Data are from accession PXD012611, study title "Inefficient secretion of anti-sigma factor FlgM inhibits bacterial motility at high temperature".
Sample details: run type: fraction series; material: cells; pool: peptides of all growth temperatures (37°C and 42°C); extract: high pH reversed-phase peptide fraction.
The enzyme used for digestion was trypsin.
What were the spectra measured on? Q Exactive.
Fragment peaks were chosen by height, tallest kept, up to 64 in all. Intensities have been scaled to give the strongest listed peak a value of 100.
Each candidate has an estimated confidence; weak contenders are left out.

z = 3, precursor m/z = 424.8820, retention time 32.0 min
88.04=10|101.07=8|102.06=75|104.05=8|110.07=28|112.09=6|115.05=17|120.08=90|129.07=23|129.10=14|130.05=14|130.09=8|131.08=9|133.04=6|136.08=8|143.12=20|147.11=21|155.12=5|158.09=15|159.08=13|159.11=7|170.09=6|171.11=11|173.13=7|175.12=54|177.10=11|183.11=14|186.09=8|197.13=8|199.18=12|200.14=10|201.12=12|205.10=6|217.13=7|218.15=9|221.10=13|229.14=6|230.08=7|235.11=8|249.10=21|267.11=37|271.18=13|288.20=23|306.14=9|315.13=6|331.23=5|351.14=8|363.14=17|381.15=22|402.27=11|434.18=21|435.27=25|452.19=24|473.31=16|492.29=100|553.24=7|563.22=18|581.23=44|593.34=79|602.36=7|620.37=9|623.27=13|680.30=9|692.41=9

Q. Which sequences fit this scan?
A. EHNAEVTGFIR, high

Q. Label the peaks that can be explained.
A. a1 at 102.06, imm. H at 110.07, imm. R-NH3 at 112.09, imm. F at 120.08, internal-TG-CO at 131.08, y1-NH3 at 158.09, internal-TG at 159.08, internal-VT-CO at 173.13, y1 at 175.12, internal-GF-CO at 177.10, internal-VT-H2O at 183.11, internal-NA at 186.09, internal-VT at 201.12, internal-GF at 205.10, b2-H2O at 249.10, b2 at 267.11, y2-NH3 at 271.18, y2 at 288.20, internal-TGF at 306.14, internal-NAE at 315.13, b3-H2O at 363.14, b3 at 381.15, b4-H2O at 434.18, y3 at 435.27, b4 at 452.19, y4 at 492.29, a5 at 553.24, b5-H2O at 563.22, b5 at 581.23, y5 at 593.34, b6 at 680.30, y6 at 692.41

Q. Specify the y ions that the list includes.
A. y1, y2, y3, y4, y5 and y6.

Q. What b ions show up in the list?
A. b2, b3, b4, b5 and b6.

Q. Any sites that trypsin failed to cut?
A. None present.

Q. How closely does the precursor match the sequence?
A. From the calculated m/z, 424.8826, an error of -1.3 ppm follows.